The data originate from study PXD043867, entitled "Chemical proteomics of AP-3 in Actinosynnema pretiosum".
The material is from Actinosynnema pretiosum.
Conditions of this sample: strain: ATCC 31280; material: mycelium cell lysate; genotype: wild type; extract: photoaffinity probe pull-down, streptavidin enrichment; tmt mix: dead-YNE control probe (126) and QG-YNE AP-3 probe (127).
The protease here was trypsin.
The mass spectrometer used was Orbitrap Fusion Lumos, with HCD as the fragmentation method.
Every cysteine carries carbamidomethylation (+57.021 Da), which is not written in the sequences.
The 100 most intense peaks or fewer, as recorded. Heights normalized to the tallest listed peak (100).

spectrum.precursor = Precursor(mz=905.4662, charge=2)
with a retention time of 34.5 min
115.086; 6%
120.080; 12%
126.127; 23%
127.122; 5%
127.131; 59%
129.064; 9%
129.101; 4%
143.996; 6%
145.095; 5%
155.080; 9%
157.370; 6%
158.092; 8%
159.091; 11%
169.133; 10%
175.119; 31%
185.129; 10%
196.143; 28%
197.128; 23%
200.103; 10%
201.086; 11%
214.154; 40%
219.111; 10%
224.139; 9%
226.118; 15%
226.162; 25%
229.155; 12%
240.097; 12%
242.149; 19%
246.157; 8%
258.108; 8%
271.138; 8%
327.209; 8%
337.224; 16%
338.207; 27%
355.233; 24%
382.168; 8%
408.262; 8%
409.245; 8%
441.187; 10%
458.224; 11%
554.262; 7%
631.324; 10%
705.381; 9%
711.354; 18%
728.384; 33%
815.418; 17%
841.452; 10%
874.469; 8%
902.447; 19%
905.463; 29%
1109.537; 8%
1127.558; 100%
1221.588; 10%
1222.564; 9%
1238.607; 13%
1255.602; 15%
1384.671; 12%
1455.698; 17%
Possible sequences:
1. QLLAEQPQSSPGVWNR: 99%
Molecular formula: C79H124N24O25
Calculated monoisotopic mass: 1808.9169 Da
Share of listed intensity explained: 59%
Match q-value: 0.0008
Protein's organism: Actinosynnema pretiosum
Residues whose order the peaks leave open: Q1-L2, P7-Q8, G12-N15
Fragment assignments: 155.08 -> internal PG | 158.09 -> y1-NH3 | 159.09 -> imm. W | 175.12 -> y1 | 185.13 -> internal LA | 201.09 -> internal AE | 214.15 -> a2 | 224.14 -> b2-H2O | 226.12 -> internal QP | 240.10 -> internal EQ-H2O | 242.15 -> b2 | 258.11 -> internal EQ | 337.22 -> b3-H2O | 338.21 -> b3-NH3 | 355.23 -> b3 | 408.26 -> b4-H2O | 409.25 -> b4-NH3 | 631.32 -> y5 | 711.35 -> y6-NH3 | 728.38 -> y6 | 815.42 -> y7 | 902.45 -> y8 | 905.46 -> precursor 2+ | 1109.54 -> y10-H2O | 1127.56 -> y10 | 1255.60 -> y11 | 1384.67 -> y12 | 1455.70 -> y13